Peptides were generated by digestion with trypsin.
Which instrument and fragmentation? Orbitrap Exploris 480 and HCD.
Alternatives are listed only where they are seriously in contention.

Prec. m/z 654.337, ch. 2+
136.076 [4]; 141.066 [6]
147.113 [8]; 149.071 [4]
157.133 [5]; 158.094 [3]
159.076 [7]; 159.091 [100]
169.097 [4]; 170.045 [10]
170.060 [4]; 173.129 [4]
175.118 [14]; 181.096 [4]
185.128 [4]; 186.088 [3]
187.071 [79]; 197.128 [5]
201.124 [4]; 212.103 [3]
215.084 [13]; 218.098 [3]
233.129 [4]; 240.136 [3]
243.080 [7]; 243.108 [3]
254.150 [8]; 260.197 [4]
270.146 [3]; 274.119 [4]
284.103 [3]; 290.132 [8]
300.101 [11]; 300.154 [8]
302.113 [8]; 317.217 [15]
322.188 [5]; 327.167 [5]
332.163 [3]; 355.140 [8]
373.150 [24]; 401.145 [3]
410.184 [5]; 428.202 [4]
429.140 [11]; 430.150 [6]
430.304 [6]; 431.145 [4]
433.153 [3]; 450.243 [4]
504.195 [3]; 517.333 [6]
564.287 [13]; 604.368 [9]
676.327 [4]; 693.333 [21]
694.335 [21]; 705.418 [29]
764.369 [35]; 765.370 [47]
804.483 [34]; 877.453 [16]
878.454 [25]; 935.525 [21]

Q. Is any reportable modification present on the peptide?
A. The answer is no.

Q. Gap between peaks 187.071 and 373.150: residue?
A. The gap comes to 186.079. The residue that fits is tryptophan (W), residue mass 186.079.

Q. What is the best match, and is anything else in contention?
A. ADWMVTSSIGLK
Estimated confidence: very strong

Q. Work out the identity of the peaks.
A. 147.113 y1, 159.076 a2, 159.091 imm W, 173.129 int VT-CO, 187.071 b2, 201.124 int VT, 260.197 y2, 274.119 int DW-CO, 302.113 int DW, 317.217 y3, 332.163 int MVT, 355.140 b3-H2O, 373.150 b3, 430.304 y4, 433.153 int DWM, 504.195 b4, 517.333 y5, 604.368 y6, 705.418 y7, 804.483 y8, 935.525 y9